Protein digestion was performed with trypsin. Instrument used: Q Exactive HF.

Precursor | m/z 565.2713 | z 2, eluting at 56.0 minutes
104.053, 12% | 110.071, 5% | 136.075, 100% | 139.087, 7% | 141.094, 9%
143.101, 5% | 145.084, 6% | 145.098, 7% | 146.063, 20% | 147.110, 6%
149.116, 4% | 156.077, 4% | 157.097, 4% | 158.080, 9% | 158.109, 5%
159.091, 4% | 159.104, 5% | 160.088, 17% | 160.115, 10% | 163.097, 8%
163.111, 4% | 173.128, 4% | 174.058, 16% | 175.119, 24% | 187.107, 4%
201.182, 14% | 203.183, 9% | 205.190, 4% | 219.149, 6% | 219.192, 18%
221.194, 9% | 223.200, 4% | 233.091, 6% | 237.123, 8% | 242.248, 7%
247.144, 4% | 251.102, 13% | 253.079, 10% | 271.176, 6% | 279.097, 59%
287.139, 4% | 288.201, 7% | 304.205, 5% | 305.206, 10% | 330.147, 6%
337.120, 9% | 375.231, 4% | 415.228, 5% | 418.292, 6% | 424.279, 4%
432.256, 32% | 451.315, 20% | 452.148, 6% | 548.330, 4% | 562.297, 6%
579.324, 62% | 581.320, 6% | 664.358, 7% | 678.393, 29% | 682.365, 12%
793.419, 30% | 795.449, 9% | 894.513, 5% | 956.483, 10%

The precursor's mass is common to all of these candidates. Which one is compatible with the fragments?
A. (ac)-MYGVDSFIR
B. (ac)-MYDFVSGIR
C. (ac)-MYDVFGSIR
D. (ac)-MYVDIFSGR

(C)
Matched b and y ions: 6 for A, 9 for B, 11 for C and 6 for D.

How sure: 99%
Fragment annotation: 104.053 = immonium M; 136.075 = immonium Y; 146.063 = a1; 174.058 = b1; 175.119 = y1; 219.149 = internal VF-CO; 247.144 = internal VF; 251.102 = internal YD-CO; 271.176 = y2-NH3; 279.097 = internal YD; 288.201 = y2; 337.120 = b2; 375.231 = y3; 415.228 = y4-NH3; 432.256 = y4; 452.148 = b3; 562.297 = y5-NH3; 579.324 = y5; 678.393 = y6; 793.419 = y7; 956.483 = y8